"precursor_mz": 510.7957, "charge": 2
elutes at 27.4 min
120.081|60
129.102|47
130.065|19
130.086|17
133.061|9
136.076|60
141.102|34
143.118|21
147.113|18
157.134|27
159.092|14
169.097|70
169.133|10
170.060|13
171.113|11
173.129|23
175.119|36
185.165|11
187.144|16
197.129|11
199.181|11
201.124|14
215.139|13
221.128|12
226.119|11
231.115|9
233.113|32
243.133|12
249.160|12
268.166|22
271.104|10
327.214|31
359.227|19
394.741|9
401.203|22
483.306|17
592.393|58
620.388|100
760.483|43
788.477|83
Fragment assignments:
  233.113 y2
  401.203 y4
  171.113 b2
  327.214 b3
  620.388 b6
  359.227 b7²⁺
  788.477 b8
  394.741 b8²⁺
  143.118 a2
  592.393 a6
  760.483 a8
  268.166 int. VPA
Peptide: AVRPPVPAVD, confident, 98%
Calculated monoisotopic mass: 1019.5764 Da; Precursor error: +0.5 ppm; Bonds covered: 5 of 9; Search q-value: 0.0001; Termini: one end was not made by the enzyme

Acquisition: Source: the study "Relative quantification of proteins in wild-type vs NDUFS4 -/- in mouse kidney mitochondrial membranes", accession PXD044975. The sample is from Mus musculus. Sample conditions: material: kidney mitochondrial membranes; genotype: Ndufs4 knockout (-/-); health: Leigh syndrome model; time: age 4-5 weeks. Cleaved with trypsin. Instrument: Q Exactive HF; fragmentation: HCD.